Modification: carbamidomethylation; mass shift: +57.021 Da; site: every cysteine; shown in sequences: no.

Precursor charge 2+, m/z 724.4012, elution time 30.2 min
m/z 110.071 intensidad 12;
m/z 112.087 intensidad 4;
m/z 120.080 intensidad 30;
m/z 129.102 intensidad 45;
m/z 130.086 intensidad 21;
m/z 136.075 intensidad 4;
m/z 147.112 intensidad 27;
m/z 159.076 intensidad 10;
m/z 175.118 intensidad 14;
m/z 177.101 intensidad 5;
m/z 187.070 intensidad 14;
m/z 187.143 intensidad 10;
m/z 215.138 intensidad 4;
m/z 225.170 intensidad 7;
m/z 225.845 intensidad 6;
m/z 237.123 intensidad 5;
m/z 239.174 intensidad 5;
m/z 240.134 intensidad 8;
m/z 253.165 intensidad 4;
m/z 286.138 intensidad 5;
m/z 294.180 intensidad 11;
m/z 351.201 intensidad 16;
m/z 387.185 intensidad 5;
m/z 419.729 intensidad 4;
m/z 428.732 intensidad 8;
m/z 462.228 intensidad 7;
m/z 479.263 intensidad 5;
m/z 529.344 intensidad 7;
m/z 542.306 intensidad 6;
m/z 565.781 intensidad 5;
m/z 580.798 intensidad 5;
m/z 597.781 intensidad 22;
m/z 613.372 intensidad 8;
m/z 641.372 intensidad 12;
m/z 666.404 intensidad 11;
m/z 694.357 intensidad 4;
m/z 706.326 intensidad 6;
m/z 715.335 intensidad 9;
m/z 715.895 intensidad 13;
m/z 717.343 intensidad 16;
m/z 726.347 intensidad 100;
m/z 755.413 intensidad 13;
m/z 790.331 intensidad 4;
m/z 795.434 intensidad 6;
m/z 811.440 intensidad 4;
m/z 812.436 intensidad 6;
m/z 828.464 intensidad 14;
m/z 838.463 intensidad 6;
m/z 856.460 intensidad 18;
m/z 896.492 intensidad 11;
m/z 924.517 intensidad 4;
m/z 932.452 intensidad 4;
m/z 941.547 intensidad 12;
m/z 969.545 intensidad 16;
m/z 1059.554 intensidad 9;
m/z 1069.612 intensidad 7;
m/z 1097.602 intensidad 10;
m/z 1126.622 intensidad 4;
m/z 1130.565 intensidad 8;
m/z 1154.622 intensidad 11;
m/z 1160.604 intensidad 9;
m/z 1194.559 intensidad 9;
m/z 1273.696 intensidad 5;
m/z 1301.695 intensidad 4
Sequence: RLQSGVNTLQGFK
P(correct): 99%
Mods: none
Molecular formula: C63H106N20O19
Matched intensity: 47%
Taxon: Homo sapiens
Measured neutral mass: 1446.788 Da
Stretches of unproven order: R1-G5
Marked peaks:
- 112.09: immonium R-NH3
- 120.08: immonium F
- 129.10: y1-H2O
- 130.09: y1-NH3
- 147.11: y1
- 253.17: b2-NH3
- 294.18: y2
- 351.20: y3
- 419.73: b8-H2O 2+
- 428.73: b8 2+
- 479.26: y4
- 542.31: b5
- 613.37: a6
- 641.37: b6
- 715.90: precursor-NH3 2+
- 755.41: b7
- 828.46: a8
- 856.46: b8
- 941.55: a9
- 969.55: b9
- 1069.61: a10
- 1097.60: b10
- 1126.62: a11
- 1154.62: b11
- 1160.60: y11-H2O
- 1273.70: y12-H2O
- 1301.70: b12

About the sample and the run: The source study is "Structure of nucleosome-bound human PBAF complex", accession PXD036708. Taxon: Homo sapiens. The sample: strain: Expi293F; material: purified recombinant PBAF complex bound to acetylated nucleosome; treatment: DSS cross-linking with ADP-BeF3. Cleaved with trypsin. Spectra from Q Exactive, fragmentation method HCD.